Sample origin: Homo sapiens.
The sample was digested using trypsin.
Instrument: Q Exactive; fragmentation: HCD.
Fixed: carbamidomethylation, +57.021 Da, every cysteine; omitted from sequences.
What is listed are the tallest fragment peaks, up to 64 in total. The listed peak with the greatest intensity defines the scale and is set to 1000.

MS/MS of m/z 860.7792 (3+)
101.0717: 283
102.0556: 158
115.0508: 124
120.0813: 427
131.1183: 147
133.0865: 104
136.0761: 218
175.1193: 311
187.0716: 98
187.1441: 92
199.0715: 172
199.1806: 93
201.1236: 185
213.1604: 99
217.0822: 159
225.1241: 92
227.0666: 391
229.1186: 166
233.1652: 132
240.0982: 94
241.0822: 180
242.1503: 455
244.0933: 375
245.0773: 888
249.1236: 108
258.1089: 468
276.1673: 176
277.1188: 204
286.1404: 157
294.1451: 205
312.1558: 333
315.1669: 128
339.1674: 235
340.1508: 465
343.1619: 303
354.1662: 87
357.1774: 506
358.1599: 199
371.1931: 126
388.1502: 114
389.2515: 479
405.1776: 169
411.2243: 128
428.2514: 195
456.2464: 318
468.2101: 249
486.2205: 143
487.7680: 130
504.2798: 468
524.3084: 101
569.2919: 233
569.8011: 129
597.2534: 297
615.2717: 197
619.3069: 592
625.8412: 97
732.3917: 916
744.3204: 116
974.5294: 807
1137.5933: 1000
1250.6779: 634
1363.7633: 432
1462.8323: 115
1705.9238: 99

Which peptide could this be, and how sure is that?
EDLQEFLGGEVLLYK[GG]LDDLTR - 0.99

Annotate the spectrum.
175.1193,y1+
276.1673,y2+
389.2515,y3+
504.2798,y4+
619.3069,y5+
732.3917,y6+
974.5294,y7+
487.7680,y7++
1137.5933,y8+
1250.6779,y9+
625.8412,y9++
1363.7633,y10+
1462.8323,y11+
1705.9238,y14+
245.0773,b2+
358.1599,b3+
486.2205,b4+
227.0666,b2-H2O+
340.1508,b3-H2O+
468.2101,b4-H2O+
597.2534,b5-H2O+
744.3204,b6-H2O+
102.0556,a1+
217.0822,a2+
115.0508,internal GG
187.0716,internal GE
201.1236,internal DL-CO
213.1604,internal VL
229.1186,internal DL
240.0982,internal QE-H2O
242.1503,internal LQ
244.0933,internal GGE
249.1236,internal EF-CO
258.1089,internal QE
277.1188,internal EF
286.1404,internal GEV
343.1619,internal GGEV
357.1774,internal DLQ
371.1931,internal LQE
405.1776,internal QEF
101.0717,immonium Q
120.0813,immonium F
136.0761,immonium Y

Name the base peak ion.
The peak at m/z 1137.5933 is assigned to y8+, which represents the last 8 residues (YKLDDLTR), charge 1+.

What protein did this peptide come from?
Unconventional myosin-XIX (MYO19, Q96H55), residues 22 to 42.

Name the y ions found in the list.
y1, y2, y3, y4, y5, y6, y7, y8, y9, y10, y11 and y14.